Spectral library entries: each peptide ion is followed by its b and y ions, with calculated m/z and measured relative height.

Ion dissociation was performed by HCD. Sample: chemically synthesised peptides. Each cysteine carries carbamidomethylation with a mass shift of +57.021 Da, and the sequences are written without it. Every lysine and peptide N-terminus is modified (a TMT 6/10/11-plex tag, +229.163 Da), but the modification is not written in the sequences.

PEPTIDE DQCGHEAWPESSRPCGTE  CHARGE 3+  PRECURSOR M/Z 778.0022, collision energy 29
148.060   20 <y1>
345.197   50 <b1>
414.187   360 <b5++>
478.708   819 <b6++>
514.227   999 <b7++>
560.240   110 <y10++>
563.213   40 <y5>
607.267   150 <b8++>
633.286   20 <b3>
653.280   20 <y11++>
655.793   30 <b9++>
690.308   90 <b4>
806.346   20 <y7>
827.367   40 <b5>
885.397   10 <b13++>
893.378   80 <y8>
956.409   30 <b6>
1022.421   60 <y9>
1027.446   60 <b7>
1119.474   639 <y10>
1213.526   30 <b8>
1305.553   90 <y11>
1376.590   60 <y12>
1505.633   20 <y13>

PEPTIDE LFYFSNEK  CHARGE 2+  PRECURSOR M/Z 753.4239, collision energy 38
343.254   999 <b1>
376.276   480 <y1>
490.323   629 <b2>
505.318   160 <y2>
619.361   160 <y3>
653.386   360 <b3>
706.393   330 <y4>
800.454   170 <b4>
853.462   260 <y5>
887.486   70 <b5>
1001.529   60 <b6>
1016.525   190 <y6>
1130.572   70 <b7>
1163.593   260 <y7>

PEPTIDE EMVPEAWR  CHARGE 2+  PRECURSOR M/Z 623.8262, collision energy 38
175.119   719 <y1>
359.213   410 <b1>
361.198   70 <y2>
432.235   480 <y3>
490.253   679 <b2>
589.322   999 <b3>
658.331   330 <y5>
686.374   30 <b4>
757.399   110 <y6>
815.417   390 <b5>
886.454   280 <b6>
888.440   230 <y7>

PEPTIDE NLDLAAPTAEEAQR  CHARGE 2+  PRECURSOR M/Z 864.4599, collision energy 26
175.119   160 <y1>
344.213   170 <b1>
374.215   200 <y3>
457.297   230 <b2>
503.257   240 <y4>
572.324   999 <b3>
685.408   310 <b4>
703.337   30 <y6>
756.445   390 <b5>
827.482   809 <b6>
901.437   539 <y8>
972.474   380 <y9>
1025.583   30 <b8>
1043.512   290 <y10>
1156.596   799 <y11>
1225.663   140 <b10>
1271.623   230 <y12>
1354.705   160 <b11>
1384.707   120 <y13>
1425.742   30 <b12>
1553.801   110 <b13>

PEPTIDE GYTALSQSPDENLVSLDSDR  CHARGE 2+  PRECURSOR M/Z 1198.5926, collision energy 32
175.119   589 <y1>
287.192   150 <b1>
290.146   40 <y2>
377.178   999 <y3>
450.255   300 <b2>
492.205   200 <y4>
551.303   370 <b3>
605.289   90 <y5>
622.340   649 <b4>
692.321   410 <y6>
735.424   709 <b5>
791.389   130 <y7>
822.456   310 <b6>
904.473   100 <y8>
950.514   400 <b7>
1018.516   160 <y9>
1037.547   500 <b8>
1134.599   20 <b9>
1147.559   430 <y10>
1249.626   300 <b10>
1359.639   250 <y12>
1378.669   50 <b11>
1446.671   180 <y13>
1492.712   40 <b12>
1605.796   30 <b13>
1661.761   120 <y15>
1704.864   40 <b14>
1774.845   30 <y16>

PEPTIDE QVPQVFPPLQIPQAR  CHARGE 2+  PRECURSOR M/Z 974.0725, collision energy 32
175.119   69 <y1>
358.229   689 <b1>
457.297   964 <b2>
471.267   138 <y4>
682.409   138 <b4>
781.477   207 <b5>
922.547   69 <y8>
928.545   310 <b6>
1019.600   482 <y9>
1166.668   207 <y10>
1265.736   69 <y11>
1363.794   34 <b10>
1393.795   34 <y12>
1476.878   34 <b11>
1490.848   999 <y13>
1589.916   103 <y14>

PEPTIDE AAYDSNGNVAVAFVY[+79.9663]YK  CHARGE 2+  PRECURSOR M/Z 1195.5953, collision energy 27
301.207   240 <b1>
372.244   200 <b2>
376.276   490 <y1>
535.308   120 <b3>
539.339   330 <y2>
650.335   999 <b4>
782.369   549 <y3>
851.410   170 <b6>
881.437   340 <y4>
1022.474   220 <b8>
1028.505   500 <y5>
1099.543   839 <y6>
1121.542   519 <b9>
1192.580   460 <b10>
1198.611   220 <y7>
1269.648   519 <y8>
1291.648   739 <b11>
1362.685   380 <b12>
1509.754   200 <b13>
1608.822   250 <b14>
1740.856   390 <y13>
1851.852   120 <b15>

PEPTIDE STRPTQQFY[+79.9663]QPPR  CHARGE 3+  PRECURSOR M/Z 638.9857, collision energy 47
175.119   939 <y1>
272.172   420 <y2>
287.679   100 <b3++>
317.202   290 <b1>
369.224   979 <y3>
386.729   50 <b5++>
418.250   240 <b2>
450.759   310 <b6++>
497.283   230 <y4>
514.788   999 <b7++>
588.322   719 <b8++>
709.837   200 <b9++>
740.313   170 <y5>
772.451   50 <b5>
773.866   50 <b10++>
887.381   190 <y6>
900.510   80 <b6>
1028.569   60 <b7>
1175.637   50 <b8>
1341.599   60 <y10>

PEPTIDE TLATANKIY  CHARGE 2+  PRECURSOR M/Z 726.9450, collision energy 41
182.081   20 <y1>
295.165   10 <y2>
331.218   999 <b1>
444.302   709 <b2>
515.339   659 <b3>
579.866   270 <b7++>
616.387   460 <b4>
636.408   50 <b8++>
652.423   150 <y3>
687.424   270 <b5>
766.466   150 <y4>
801.467   250 <b6>
837.503   130 <y5>
938.551   130 <y6>
1009.588   110 <y7>
1122.672   80 <y8>

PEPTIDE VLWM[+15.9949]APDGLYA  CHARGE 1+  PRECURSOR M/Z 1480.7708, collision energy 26
329.239   110 <b1>
442.323   140 <b2>
628.402   310 <b3>
635.304   120 <y6>
706.341   150 <y7>
775.437   470 <b4>
846.474   999 <b5>
1039.455   90 <y9>
1058.554   490 <b7>
1152.539   110 <y10>
1228.660   440 <b9>
1391.723   549 <b10>

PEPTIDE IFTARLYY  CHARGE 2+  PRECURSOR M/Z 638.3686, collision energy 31
182.081   150 <y1>
343.254   440 <b1>
345.145   200 <y2>
409.758   619 <b5++>
466.300   150 <b6++>
490.323   180 <b2>
547.832   450 <b7++>
591.370   250 <b3>
614.330   40 <y4>
662.407   130 <b4>
685.367   110 <y5>
786.414   180 <y6>
931.593   30 <b6>
933.483   999 <y7>